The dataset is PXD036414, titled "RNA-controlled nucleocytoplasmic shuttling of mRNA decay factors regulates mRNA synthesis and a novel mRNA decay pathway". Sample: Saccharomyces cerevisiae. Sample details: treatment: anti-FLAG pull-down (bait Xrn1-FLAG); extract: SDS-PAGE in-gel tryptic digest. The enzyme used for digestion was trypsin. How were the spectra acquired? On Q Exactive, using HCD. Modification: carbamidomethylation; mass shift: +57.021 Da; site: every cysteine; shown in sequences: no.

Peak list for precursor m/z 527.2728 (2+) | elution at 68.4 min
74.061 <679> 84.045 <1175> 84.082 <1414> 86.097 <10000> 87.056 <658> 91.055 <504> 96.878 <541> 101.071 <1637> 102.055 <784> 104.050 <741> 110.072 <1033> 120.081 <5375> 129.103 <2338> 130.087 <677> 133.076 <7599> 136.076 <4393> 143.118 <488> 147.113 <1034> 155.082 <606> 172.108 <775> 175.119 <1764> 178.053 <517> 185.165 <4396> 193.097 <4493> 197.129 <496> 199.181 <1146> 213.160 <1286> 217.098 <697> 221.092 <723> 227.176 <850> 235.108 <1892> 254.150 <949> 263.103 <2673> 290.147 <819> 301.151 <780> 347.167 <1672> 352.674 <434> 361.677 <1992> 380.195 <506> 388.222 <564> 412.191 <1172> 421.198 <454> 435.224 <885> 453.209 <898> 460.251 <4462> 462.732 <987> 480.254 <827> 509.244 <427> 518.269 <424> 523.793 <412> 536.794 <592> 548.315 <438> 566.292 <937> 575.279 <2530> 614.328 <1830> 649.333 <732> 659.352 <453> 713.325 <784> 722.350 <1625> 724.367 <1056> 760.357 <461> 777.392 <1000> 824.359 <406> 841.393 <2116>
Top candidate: LVQM(ox)LYDR
Estimated confidence: firm
Next best: nothing close
Mods: oxidation on M4 | Calculated mass: 1052.5325 Da | Error: -1.3 ppm | Backbone bonds with an ion: 6 of 7 | Source protein: Vacuolar protein sorting-associated protein 33 (VPS33, P20795) | Residues: 556-563 | Species: Saccharomyces cerevisiae | Neutral mass: 1052.531 Da | Residues whose order the peaks leave open: L1-V2
Fragment annotation: 84.045 = immonium Q-NH3, 86.097 = immonium L/I, 101.071 = immonium Q, 136.076 = immonium Y, 175.119 = y1, 185.165 = a2, 213.160 = b2, 290.147 = y2, 412.191 = y6-H2O^2+, 421.198 = y6^2+, 453.209 = y3, 518.269 = precursor-H2O^2+, 566.292 = y4, 649.333 = y5-CH4SO, 713.325 = y5, 777.392 = y6-CH4SO, 824.359 = y6-NH3, 841.393 = y6